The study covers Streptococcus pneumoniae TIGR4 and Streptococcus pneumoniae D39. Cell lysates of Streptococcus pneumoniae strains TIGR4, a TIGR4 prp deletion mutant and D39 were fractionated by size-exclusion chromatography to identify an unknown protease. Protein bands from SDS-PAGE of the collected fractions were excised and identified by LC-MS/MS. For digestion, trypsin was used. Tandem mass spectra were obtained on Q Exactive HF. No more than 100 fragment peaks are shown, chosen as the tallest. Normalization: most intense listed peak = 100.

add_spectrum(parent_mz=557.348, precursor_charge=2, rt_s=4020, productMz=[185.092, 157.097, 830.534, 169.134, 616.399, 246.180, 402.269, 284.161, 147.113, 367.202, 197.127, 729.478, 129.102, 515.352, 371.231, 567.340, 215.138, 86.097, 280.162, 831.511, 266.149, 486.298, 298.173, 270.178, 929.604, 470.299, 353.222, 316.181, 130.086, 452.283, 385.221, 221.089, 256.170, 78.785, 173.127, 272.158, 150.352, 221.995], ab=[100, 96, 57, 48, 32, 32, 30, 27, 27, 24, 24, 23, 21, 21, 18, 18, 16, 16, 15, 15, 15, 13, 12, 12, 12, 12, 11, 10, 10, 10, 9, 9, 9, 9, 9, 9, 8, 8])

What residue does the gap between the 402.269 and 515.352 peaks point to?
The peaks are 113.083 apart, matching leucine or isoleucine (L/I) with residue mass 113.084.

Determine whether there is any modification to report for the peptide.
No, nothing to report.

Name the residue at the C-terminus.
Lysine (K)

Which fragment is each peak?
147.113 -> y1 | 246.180 -> y2 | 402.269 -> y4 | 515.352 -> y5 | 616.399 -> y6 | 729.478 -> y7 | 830.534 -> y8 | 929.604 -> y9 | 185.092 -> b2 | 284.161 -> b3 | 129.102 -> y1-H2O | 130.086 -> y1-NH3 | 266.149 -> b3-H2O | 367.202 -> b4-H2O | 157.097 -> a2 | 256.170 -> a3 | 169.134 -> internal PV-CO | 197.127 -> internal PV | 215.138 -> internal TI | 272.158 -> internal TLG | 298.173 -> internal PVT | 86.097 -> Imm-L/I

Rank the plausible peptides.
SPVTITLGVVK
Posterior probability: 0.99
Other contenders: none in contention

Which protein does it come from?
Cytoskeleton protein RodZ (rodZ, Q8DMX7, Streptococcus pneumoniae), residues 236 to 246.

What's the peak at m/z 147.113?
The identity of the m/z 147.113 peak is y1: the last residue (K), charge 1+.

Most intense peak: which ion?
The peak at m/z 185.092 is assigned to b2, which represents the first 2 residues (SP), charge 1+.